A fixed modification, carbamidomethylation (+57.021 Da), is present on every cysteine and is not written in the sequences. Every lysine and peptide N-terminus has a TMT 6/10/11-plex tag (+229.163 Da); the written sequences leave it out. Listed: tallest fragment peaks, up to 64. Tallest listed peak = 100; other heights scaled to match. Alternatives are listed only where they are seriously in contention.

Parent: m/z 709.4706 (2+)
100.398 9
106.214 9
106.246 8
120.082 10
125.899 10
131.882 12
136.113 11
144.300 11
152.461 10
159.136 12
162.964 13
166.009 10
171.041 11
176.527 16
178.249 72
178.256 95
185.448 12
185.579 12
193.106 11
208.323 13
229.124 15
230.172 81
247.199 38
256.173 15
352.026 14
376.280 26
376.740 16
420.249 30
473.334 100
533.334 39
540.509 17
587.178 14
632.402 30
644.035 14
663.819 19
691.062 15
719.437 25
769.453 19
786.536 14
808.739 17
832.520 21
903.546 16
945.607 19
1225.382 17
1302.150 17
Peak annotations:
y1 376.280
y2 473.334
y5 786.536
b1 420.249
b2 533.334
b3 632.402
b4 719.437
b5 832.520
b6 945.607
cleaved tag 230.172
Leading candidate: W[Trp->Kynurenin]LVSILPK
Reliability: 90%
Mods: oxidation to kynurenine on W1
Chemical formula: C63[13C]8H118N12[15N]2O15
Precursor mass error: +11.0 ppm
Intensity explained: 38%
Bond coverage: 7 of 7
From protein: FAD dependent oxidoreductase (Dhaf_4237, B8FUH4)
Residues: 107-114
Protein's organism: Desulfitobacterium hafniense
Precursor neutral mass: 1416.927 Da
Order not shown by the fragments: none

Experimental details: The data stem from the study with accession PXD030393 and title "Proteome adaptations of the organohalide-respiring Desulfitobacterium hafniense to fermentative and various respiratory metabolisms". This sample is of Desulfitobacterium hafniense DCB-2 origin. Proteolytic enzyme: trypsin. These are HCD spectra acquired on Orbitrap Fusion Lumos.